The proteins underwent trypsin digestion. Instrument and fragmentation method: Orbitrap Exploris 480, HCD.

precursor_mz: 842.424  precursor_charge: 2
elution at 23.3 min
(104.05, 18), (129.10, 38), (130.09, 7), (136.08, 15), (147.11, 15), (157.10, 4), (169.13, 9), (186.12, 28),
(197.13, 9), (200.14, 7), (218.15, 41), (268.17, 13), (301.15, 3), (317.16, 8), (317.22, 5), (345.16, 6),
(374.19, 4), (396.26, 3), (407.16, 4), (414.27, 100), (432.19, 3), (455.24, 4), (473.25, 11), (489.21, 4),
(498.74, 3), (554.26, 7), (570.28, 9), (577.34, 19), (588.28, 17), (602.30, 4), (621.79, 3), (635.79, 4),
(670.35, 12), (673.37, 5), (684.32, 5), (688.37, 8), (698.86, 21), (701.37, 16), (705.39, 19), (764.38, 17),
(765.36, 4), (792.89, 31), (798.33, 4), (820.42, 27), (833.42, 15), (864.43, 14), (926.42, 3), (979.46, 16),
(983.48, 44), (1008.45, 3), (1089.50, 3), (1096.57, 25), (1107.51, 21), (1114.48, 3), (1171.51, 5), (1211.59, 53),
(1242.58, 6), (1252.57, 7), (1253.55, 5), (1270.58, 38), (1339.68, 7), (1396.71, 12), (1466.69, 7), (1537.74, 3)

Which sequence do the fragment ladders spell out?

The precursor ion (m/z 842.424, charge 2+) has a neutral mass of 1682.833 Da.

y series, reading in from the C-terminus, initial value water plus a proton (19.018):
y1 147.11: +128.09 = K
y2 218.15: +71.04 = A
y3 317.22: +99.07 = V
y4 414.27: +97.05 = P
y5 577.34: +163.07 = Y
y6 705.39: +128.05 = Q
y7 820.42: +115.03 = D
y8 983.48: +163.06 = Y
y9 1096.57: +113.09 = L/I
y10 1211.59: +115.02 = D
y11 1339.68: +128.09 = K
y12 1396.71: +57.03 = G
MH+ - last y ion: 287.13 = a mass that would fit M + R, or T + W

We read the b series from the N-terminus, starting from a proton (1.007):
b(n) 157.10: +156.09 = a mass that would fit R, or G + V
b(n) 345.16: +188.06 = a mass that would fit G + M, or S + T
b(n) 473.25: +128.09 = K
b(n) 588.28: +115.03 = D
b(n) 701.37: +113.09 = L/I
b(n) 864.43: +163.06 = Y
b(n) 979.46: +115.03 = D
b(n) 1107.51: +128.05 = Q
b(n) 1270.58: +163.07 = Y
b(n) 1466.69: +196.11 = a mass that would fit P + V
b(n) 1537.74: +71.05 = A
Last b ion to whole peptide (MH+, less water): 128.09 = K

The complement of y 1396.71 lies 131.04 from b 157.10: M

Sequence with mass gaps: {156.09}MGKDLYDQYPVAK. I and L are not distinguished.

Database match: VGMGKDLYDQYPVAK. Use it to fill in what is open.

156.09 = VG (calculated 156.090)
The peptide's calculated mass is 1682.834 Da.

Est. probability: 99%
Fragment ions:
- 414.27: y4
- 1211.59: y10
- 983.48: y8
- 218.15: y2
- 1270.58: b11
- 129.10: a2
- 792.89: y14++
- 186.12: GK internal
- 820.42: y7
- 1096.57: y9
- 698.86: y12++
- 1107.51: b10
- 705.39: y6
- 577.34: y5
- 104.05: imm. M
- 764.38: y13++
- 588.28: b6
- 701.37: b7
- 979.46: b9
- 147.11: y1
- 833.42: p-H2O++
- 136.08: imm. Y
- 864.43: b8
- 268.17: PVA internal
- 1396.71: y12
- 670.35: y11++
- 473.25: b5
- 169.13: PV-CO internal
- 197.13: PV internal
- 317.16: a4
- 688.37: y6-NH3
- 554.26: b10++
- 1339.68: y11
- 130.09: y1-NH3
- 200.14: y2-H2O
- 1466.69: b13
- 1252.57: b11-H2O
- 1242.58: a11
- 345.16: b4
- 317.22: y3
- 684.32: b12++
- 673.37: a7
- 1253.55: b11-NH3
- 455.24: b5-H2O
- 635.79: b11++
- 407.16: YDQ internal
- 157.10: b2
- 374.19: GMGK internal
- 432.19: MGKD internal
- 1537.74: b14
- 1089.50: b10-H2O
- 396.26: y4-H2O
- 301.15: GKD internal